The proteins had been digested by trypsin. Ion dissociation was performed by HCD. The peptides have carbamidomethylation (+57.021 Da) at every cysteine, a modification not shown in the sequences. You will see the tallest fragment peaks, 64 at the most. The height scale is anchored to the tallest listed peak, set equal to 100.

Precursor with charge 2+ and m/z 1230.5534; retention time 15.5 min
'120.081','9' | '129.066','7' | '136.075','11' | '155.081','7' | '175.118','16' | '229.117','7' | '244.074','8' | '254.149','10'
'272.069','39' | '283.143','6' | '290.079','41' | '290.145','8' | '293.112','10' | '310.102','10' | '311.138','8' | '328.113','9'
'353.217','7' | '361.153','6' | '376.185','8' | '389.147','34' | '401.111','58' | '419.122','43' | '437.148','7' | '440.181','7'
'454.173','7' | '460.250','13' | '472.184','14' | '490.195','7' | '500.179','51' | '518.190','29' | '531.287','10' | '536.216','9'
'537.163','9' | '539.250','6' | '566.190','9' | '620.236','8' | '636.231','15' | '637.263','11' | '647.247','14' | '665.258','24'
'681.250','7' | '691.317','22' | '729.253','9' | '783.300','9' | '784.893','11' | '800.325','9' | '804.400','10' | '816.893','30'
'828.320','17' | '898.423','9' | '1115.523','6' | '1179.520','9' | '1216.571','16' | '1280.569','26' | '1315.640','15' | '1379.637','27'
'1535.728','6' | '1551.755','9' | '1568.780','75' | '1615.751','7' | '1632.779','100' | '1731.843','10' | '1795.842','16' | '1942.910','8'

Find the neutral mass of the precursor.
Neutral mass = 2 × (m/z − 1.00728) = 2459.092 Da.

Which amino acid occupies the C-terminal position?
The residue is arginine (R).

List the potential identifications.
{"ECEVFYPGVVTNNM[+15.9949]ICAGLDR": "99%"}

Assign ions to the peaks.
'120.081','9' immonium F | '129.066','7' int AG | '136.075','11' immonium Y | '155.081','7' int PG | '175.118','16' y1 | '229.117','7' int EV | '244.074','8' unknown | '254.149','10' int PGV
'272.069','39' b2-H2O | '283.143','6' int FY-CO | '290.079','41' b2 | '290.145','8' y2 | '293.112','10' unknown | '310.102','10' unknown | '311.138','8' int FY | '328.113','9' unknown
'353.217','7' int PGVV | '361.153','6' unknown | '376.185','8' int EVF | '389.147','34' int CEV | '401.111','58' b3-H2O | '419.122','43' b3 | '437.148','7' unknown | '440.181','7' unknown
'454.173','7' unknown | '460.250','13' y4 | '472.184','14' unknown | '490.195','7' a4 | '500.179','51' b4-H2O | '518.190','29' b4 | '531.287','10' y5 | '536.216','9' int CEVF
'537.163','9' unknown | '539.250','6' int EVFY | '566.190','9' unknown | '620.236','8' unknown | '636.231','15' unknown | '637.263','11' a5 | '647.247','14' b5-H2O | '665.258','24' b5
'681.250','7' unknown | '691.317','22' y6 | '729.253','9' unknown | '783.300','9' unknown | '784.893','11' y15-CH4SO++ | '800.325','9' a6 | '804.400','10' y7 | '816.893','30' y15++
'828.320','17' b6 | '898.423','9' y16++ | '1115.523','6' y10-CH4SO | '1179.520','9' y10 | '1216.571','16' y11-CH4SO | '1280.569','26' y11 | '1315.640','15' y12-CH4SO | '1379.637','27' y12
'1535.728','6' y14 | '1551.755','9' unknown | '1568.780','75' y15-CH4SO | '1615.751','7' y15-NH3 | '1632.779','100' y15 | '1731.843','10' y16-CH4SO | '1795.842','16' y16 | '1942.910','8' y17